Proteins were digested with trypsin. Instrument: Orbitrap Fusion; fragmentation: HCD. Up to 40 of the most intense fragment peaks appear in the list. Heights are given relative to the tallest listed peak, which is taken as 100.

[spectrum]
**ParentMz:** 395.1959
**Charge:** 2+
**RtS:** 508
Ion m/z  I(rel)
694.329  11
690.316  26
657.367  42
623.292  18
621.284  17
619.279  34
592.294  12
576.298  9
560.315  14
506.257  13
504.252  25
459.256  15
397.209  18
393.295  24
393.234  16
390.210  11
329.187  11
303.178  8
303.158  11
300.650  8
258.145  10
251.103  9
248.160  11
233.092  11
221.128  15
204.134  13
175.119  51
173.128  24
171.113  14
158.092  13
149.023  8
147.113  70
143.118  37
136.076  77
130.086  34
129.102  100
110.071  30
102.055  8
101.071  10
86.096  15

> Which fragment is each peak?
143.118: a2+
158.092: y1-NH3+
171.113: b2+
175.119: y1+
258.145: a3+
303.178: y3+
390.210: y4+
504.252: y5+
619.279: y6+
690.316: y7+

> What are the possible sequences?
VADNSGAR (confidence 99%)

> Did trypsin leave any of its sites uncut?
Missed sites: 0.

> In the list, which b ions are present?
b2.

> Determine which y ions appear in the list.
y1, y3, y4, y5, y6 and y7.